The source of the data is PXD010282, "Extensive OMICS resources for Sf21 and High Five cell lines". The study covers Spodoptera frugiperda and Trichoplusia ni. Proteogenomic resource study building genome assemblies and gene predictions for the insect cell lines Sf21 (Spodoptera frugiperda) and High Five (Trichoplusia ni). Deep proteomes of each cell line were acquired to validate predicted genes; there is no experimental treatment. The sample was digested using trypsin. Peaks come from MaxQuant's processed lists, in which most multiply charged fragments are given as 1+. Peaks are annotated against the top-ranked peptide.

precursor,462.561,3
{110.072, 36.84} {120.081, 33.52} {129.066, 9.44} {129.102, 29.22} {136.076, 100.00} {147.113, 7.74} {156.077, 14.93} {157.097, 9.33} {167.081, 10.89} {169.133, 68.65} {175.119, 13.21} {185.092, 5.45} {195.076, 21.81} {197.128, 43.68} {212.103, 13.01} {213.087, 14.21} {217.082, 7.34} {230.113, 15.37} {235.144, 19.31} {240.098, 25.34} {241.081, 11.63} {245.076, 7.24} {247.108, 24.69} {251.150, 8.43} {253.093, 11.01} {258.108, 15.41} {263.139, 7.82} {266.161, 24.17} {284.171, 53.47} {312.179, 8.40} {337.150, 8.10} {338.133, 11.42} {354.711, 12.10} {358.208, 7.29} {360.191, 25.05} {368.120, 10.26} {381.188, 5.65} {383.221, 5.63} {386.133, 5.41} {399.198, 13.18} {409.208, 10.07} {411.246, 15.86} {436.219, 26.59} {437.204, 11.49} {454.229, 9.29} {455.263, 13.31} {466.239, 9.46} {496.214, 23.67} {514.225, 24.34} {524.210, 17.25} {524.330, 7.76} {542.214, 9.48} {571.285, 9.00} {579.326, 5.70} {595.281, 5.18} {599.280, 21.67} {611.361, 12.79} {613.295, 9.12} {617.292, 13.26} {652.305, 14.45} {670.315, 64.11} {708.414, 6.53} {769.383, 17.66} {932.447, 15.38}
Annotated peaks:
110.072 H immonium
129.102 y1-H2O
136.076 Y immonium
147.113 y1
157.097 internal-VG
169.133 internal-PV-CO
197.128 internal-PV
230.113 a2
235.144 internal-VY-CO
240.098 b2-H2O
241.081 b2-NH3
253.093 internal-DH
258.108 b2
263.139 internal-VY
266.161 y2-H2O
284.171 y2
337.150 b3-H2O
338.133 b3-NH3
360.191 internal-PVY
368.120 internal-DDH
381.188 y3-H2O
399.198 y3
436.219 b4-H2O
437.204 b4-NH3
454.229 b4
496.214 y4-H2O
514.225 y4
595.281 y5-H2O
599.280 b5-H2O
613.295 y5
617.292 b5
652.305 y6-H2O
670.315 y6
769.383 y7
932.447 y8
Proposed sequence: QEPVYVGVDDHK
Confidence: secure
Modified residues: none; Explained intensity: 70%; Backbone bonds with an ion: 9 of 11; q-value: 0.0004; Order taken from the database: Q1-E2, P3-V4